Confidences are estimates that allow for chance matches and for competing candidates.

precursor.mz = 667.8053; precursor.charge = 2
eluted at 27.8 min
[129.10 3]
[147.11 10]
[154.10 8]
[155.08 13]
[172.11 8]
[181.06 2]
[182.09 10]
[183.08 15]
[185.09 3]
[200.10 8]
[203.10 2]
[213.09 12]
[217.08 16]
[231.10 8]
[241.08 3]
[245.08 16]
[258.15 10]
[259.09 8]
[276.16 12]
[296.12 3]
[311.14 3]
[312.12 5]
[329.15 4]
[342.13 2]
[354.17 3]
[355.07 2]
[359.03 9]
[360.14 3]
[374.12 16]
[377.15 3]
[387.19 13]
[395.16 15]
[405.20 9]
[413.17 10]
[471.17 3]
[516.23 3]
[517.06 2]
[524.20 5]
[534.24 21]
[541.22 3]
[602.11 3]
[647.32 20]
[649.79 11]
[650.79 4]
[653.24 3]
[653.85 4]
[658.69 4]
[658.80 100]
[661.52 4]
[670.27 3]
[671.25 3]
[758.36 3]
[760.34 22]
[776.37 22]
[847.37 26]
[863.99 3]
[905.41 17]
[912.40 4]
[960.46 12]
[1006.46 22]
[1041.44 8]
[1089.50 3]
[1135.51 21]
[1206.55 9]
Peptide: QAETEELEEEK 99%
Modifications: none
Mass error: +5.6 ppm
Intensity explained: 66%
Backbone bonds with an ion: 10 of 10
Protein match: Fos-related antigen 2 (FOSL2, P15408)
Residues the ladder does not order: none
Fragment ions:
147.11 y1
276.16 y2
405.20 y3
534.24 y4
647.32 y5
776.37 y6
905.41 y7
1006.46 y8
1135.51 y9
1206.55 y10
200.10 b2
329.15 b3
129.10 y1-H2O
258.15 y2-H2O
387.19 y3-H2O
516.23 y4-H2O
758.36 y6-H2O
182.09 b2-H2O
183.08 b2-NH3
311.14 b3-H2O
312.12 b3-NH3
413.17 b4-NH3
541.22 b5-H2O
670.27 b6-H2O
671.25 b6-NH3
912.40 b8-H2O
1041.44 b9-H2O
172.11 a2
658.80 p-H2O^2
203.10 int. ET-CO
213.09 int. ET-H2O
231.10 int. ET
241.08 int. EE-H2O
259.09 int. EE
360.14 int. ETE

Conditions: The origin of the sample is Homo sapiens. The fragmentation method was HCD.